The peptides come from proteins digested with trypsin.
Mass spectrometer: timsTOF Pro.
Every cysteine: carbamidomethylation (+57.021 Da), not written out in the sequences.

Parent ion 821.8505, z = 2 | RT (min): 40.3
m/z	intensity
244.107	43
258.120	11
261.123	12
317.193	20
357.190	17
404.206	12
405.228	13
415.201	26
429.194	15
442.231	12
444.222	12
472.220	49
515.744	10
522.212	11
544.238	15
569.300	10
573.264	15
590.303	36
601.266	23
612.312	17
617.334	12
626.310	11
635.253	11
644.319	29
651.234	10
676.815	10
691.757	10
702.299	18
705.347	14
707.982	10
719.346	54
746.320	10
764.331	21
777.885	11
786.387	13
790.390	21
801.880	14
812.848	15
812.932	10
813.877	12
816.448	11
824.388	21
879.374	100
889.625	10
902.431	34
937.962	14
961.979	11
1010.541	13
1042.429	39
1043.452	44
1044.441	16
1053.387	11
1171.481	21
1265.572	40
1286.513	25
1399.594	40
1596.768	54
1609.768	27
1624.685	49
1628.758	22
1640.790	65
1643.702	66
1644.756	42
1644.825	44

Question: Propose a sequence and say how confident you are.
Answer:
#1 GWLDEYCEWSAAR [secure]

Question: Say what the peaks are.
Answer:
244.107: b2
317.193: y3
357.190: b3
444.222: a4
472.220: b4
544.238: internal WLDE
573.264: a5
590.303: y5
601.266: b5
635.253: y10-NH3²⁺
719.346: y6
746.320: b6-H2O
764.331: b6
812.848: prec-H2O²⁺
879.374: y7
1042.429: y8
1053.387: b8
1171.481: y9
1286.513: y10
1399.594: y11

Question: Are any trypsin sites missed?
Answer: None.

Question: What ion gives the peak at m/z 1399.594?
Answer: What appears at m/z 1399.594 is y11, namely the last 11 residues (LDEYCEWSAAR), charge 1+.

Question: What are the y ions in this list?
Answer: y3, y5, y6, y7, y8, y9, y10 and y11.